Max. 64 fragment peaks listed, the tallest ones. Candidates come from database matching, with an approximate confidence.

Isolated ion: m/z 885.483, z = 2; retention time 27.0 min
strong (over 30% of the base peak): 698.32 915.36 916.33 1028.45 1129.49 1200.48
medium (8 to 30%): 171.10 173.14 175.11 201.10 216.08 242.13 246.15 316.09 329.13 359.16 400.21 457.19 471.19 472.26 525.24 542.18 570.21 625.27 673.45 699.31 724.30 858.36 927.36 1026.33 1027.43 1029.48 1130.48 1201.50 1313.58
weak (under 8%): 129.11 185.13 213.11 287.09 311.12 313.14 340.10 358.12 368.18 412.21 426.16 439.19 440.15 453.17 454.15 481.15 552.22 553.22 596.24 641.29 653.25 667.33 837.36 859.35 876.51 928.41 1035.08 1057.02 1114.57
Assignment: VAASQLATLGC(cam)PELIAR
ID confidence: 99%
Modifications: carbamidomethylation on C11 | Elemental formula: C76H132N22O24S | Calculated mass: 1768.9506 Da | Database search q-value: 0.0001 | From protein: UDP-N-acetylglucosamine--peptide N-acetylglucosaminyltransferase 110 kDa subunit (sxc, Q7KJA9) | Measured neutral mass: 1768.951 Da | Order not shown by the fragments: V1-A2, P12-E13
Annotated peaks: 171.10 = b2, 175.11 = y1, 242.13 = b3, 246.15 = y2, 311.12 = b4-H2O, 329.13 = b4, 359.16 = y3, 439.19 = b5-H2O, 457.19 = b5, 472.26 = y4, 542.18 = a6, 552.22 = b6-H2O, 570.21 = b6, 641.29 = b7, 698.32 = y6, 699.31 = y6 M+1, 724.30 = b8-H2O, 837.36 = b9-H2O, 858.36 = y7, 859.35 = y7 M+1, 876.51 = precursor-H2O(2+), 915.36 = y8, 916.33 = y8 M+1, 1028.45 = y9, 1029.48 = y9 M+1, 1129.49 = y10, 1130.48 = y10 M+1, 1200.48 = y11, 1201.50 = y11 M+1, 1313.58 = y12

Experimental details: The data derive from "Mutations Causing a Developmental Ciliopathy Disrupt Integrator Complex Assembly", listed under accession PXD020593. The study covers Drosophila melanogaster and Homo sapiens. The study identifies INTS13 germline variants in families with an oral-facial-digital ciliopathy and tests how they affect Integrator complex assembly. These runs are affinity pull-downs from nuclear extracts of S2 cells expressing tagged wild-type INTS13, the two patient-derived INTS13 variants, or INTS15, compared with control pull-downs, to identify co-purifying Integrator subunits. Recorded for this sample: strain: S2. The digest was prepared with trypsin. Mass spectrometer: Orbitrap Fusion. Expect fragment mass errors of up to 0.5 m/z.